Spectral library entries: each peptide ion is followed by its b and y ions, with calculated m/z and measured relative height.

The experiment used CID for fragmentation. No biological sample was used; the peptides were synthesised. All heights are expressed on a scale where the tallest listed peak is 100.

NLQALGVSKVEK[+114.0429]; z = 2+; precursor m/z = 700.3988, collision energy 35
(228.134 3)(b2) (261.156 19)(y1)
(356.193 13)(b3) (390.198 11)(y2)
(427.230 22)(b4) (489.267 15)(y3)
(505.803 3)(b10^2) (522.806 21)(y9^2)
(540.314 17)(b5) (586.835 15)(y10^2)
(597.336 8)(b6) (617.362 20)(y4)
(643.377 26)(y11^2) (704.394 2)(y5)
(783.436 8)(b8) (803.462 19)(y6)
(860.484 100)(y7) (911.531 5)(b9)
(973.568 30)(y8) (1010.599 26)(b10)
(1044.605 22)(y9) (1139.642 39)(b11)
(1172.663 4)(y10)

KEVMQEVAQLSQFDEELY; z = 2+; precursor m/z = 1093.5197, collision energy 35
(357.213 3)(b3) (488.254 9)(b4)
(522.263 1)(b9^2) (553.250 2)(y4)
(616.312 8)(b5) (668.277 2)(y5)
(745.355 15)(b6) (759.885 2)(b13^2)
(815.346 11)(y6) (817.398 5)(b14^2)
(844.423 47)(b7) (881.919 4)(b15^2)
(915.460 41)(b8) (943.404 13)(y7)
(946.441 35)(b16^2) (1002.983 55)(b17^2)
(1030.436 41)(y8) (1043.519 50)(b9)
(1143.520 19)(y9) (1156.603 100)(b10)
(1243.635 23)(b11) (1271.579 20)(y10)
(1342.616 23)(y11) (1371.694 21)(b12)
(1441.685 4)(y12) (1518.762 16)(b13)
(1570.727 3)(y13) (1633.789 7)(b14)
(1698.786 2)(y14) (1762.832 5)(b15)
(1829.826 3)(y15) (1891.874 2)(b16)

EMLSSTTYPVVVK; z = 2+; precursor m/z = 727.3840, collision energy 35
(246.181 8)(y2) (261.090 11)(b2)
(345.250 7)(y3) (352.721 2)(y6^2)
(374.174 9)(b3) (403.245 2)(y7^2)
(444.318 6)(y4) (461.206 10)(b4)
(540.800 7)(y10^2) (541.371 85)(y5)
(548.238 9)(b5) (597.342 67)(y11^2)
(649.286 10)(b6) (662.863 8)(y12^2)
(704.434 64)(y6) (750.334 8)(b7)
(805.482 69)(y7) (906.529 100)(y8)
(913.397 19)(b8) (993.562 80)(y9)
(1080.594 74)(y10) (1109.518 6)(b10)
(1193.678 22)(y11) (1208.587 7)(b11)
(1307.655 8)(b12)

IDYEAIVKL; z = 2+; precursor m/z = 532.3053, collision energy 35
(229.118 20)(b2) (260.197 25)(y2)
(359.265 14)(y3) (392.182 5)(b3)
(418.250 6)(y7^2) (466.758 89)(b8^2)
(472.349 12)(y4) (521.224 8)(b4)
(543.386 14)(y5) (592.261 15)(b5)
(672.429 12)(y6) (705.345 38)(b6)
(804.414 100)(b7) (835.492 56)(y7)
(932.509 31)(b8) (950.519 12)(y8)

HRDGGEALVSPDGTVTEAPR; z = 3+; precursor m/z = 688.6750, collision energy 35
(272.172 6)(y2) (294.167 2)(b2)
(326.644 4)(b6^2) (336.687 2)(y6^2)
(343.209 10)(y3) (362.162 16)(b7^2)
(387.211 3)(y7^2) (409.194 4)(b3)
(415.722 1)(y8^2) (418.704 57)(b8^2)
(466.216 2)(b4) (468.238 83)(b9^2)
(472.251 15)(y4) (473.235 4)(y9^2)
(511.754 100)(b10^2) (521.762 76)(y10^2)
(523.237 5)(b5) (560.281 12)(b11^2)
(565.278 48)(y11^2) (573.299 33)(y5)
(614.812 12)(y12^2) (617.794 19)(b12^2)
(646.305 15)(b13^2) (652.280 28)(b6)
(671.354 49)(y13^2) (672.367 25)(y6)
(696.829 5)(b14^2) (706.873 3)(y14^2)
(723.317 13)(b7) (746.363 23)(b15^2)
(771.394 1)(y15^2) (773.415 7)(y7)
(796.887 11)(b16^2) (799.905 2)(y16^2)
(828.415 1)(y17^2) (830.437 17)(y8)
(836.401 24)(b8) (861.408 16)(b17^2)
(885.929 3)(y18^2) (896.927 10)(b18^2)
(935.469 36)(b9) (945.464 12)(y9)
(963.979 1)(y19^2) (1022.501 28)(b10)
(1042.516 72)(y10) (1129.548 39)(y11)
(1228.617 6)(y12)

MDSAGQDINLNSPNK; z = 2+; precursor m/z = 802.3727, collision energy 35
(247.075 2)(b2) (261.156 3)(y2)
(334.107 7)(b3) (358.208 29)(y3)
(405.144 4)(b4) (445.241 44)(y4)
(462.165 5)(b5) (559.283 43)(y5)
(571.794 13)(y10^2) (590.224 18)(b6)
(600.304 4)(y11^2) (635.823 9)(y12^2)
(672.367 31)(y6) (679.339 46)(y13^2)
(705.251 22)(b7) (736.852 6)(y14^2)
(786.410 100)(y7) (818.335 19)(b8)
(899.495 36)(y8) (932.378 13)(b9)
(1014.521 81)(y9) (1045.462 23)(b10)
(1142.580 32)(y10) (1159.505 26)(b11)
(1199.601 63)(y11) (1246.537 24)(b12)
(1270.639 14)(y12) (1357.671 5)(y13)
(1457.633 4)(b14) (1472.698 1)(y14)